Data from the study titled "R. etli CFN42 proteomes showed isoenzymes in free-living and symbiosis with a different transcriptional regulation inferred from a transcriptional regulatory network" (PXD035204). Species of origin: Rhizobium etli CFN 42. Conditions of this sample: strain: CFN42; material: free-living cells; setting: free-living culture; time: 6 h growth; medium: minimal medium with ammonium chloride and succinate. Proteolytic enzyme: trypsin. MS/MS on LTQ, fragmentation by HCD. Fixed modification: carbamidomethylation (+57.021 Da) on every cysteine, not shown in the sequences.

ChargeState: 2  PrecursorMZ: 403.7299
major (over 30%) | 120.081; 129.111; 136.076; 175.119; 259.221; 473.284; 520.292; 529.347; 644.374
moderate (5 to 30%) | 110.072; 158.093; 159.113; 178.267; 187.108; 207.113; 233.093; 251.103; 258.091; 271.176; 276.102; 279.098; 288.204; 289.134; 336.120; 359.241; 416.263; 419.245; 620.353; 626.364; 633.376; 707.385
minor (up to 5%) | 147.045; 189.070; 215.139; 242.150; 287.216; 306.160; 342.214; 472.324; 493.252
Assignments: 175.119: y_1 +R, 359.241: y_3 +IA, 416.263: y_4 +G, 473.284: y_5 +G, 620.353: y_6 +F, 707.385: y_7 +S, 187.108: b_2 +VS, 158.093: y_1-NH3, 342.214: y_3-NH3, 159.113: a_2, 242.150: int. GIA, 120.081: imm(F)
Sequences that fit:
  VSFGGIAR (prob. 95%)
Error: +0.8 ppm
Bond coverage: 6 of 7
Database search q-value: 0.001
Protein match: Protein translocase subunit SecA (secA, Q2K3R7)
Position in protein: 2-9
Organism: Rhizobium etli
Residues the ladder does not order: I6-A7